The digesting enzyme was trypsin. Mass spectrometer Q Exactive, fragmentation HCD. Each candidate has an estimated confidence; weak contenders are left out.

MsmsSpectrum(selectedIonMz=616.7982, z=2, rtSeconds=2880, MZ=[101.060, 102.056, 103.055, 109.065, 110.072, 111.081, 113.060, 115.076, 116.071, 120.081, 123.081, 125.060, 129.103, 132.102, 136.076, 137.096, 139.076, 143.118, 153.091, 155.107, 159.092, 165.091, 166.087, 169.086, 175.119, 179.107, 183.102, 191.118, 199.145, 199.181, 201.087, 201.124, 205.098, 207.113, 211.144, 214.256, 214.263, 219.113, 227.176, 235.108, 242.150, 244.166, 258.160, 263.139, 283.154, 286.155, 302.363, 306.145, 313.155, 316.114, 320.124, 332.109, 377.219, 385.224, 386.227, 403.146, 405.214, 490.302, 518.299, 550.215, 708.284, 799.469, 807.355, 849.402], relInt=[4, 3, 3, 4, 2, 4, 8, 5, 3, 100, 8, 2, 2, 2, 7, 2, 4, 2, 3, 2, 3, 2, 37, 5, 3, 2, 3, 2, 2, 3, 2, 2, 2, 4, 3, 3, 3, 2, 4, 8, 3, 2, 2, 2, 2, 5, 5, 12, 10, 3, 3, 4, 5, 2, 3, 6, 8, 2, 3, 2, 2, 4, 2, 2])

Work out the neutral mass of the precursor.
Neutral mass = 2 × (m/z − 1.00728) = 1231.582 Da.

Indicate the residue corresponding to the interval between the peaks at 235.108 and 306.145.
The residue matching the gap of 71.037 is alanine (A), residue mass 71.037.

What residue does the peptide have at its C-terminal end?
F, phenylalanine.

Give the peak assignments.
166.087,y1 +F
313.155,y2 +F
235.108,b2 +YA
306.145,b3 +A
405.214,b4 +V
518.299,b5 +I
849.402,b8 +SDE
207.113,a2
377.219,a4
490.302,a5
191.118,int. AF-CO
201.087,int. EA
201.124,int. IS
219.113,int. AF
242.150,int. AAV
316.114,int. DEA
332.109,int. SDE
403.146,int. SDEA
102.056,imm. E
120.081,imm. F
136.076,imm. Y

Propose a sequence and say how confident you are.
1. YAAVISDEAFF	99%

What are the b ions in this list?
b2, b3, b4, b5 and b8.

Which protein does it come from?
DUF2490 domain-containing protein (O6C86_11365, A0AAP3HE58), residues 168 to 178 (not unique: other genes encoding it, 5).

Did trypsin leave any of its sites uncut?
Missed cleavages: none.

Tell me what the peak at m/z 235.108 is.
You are looking at b2 at m/z 235.108, which corresponds to the first 2 residues (YA), charge 1+.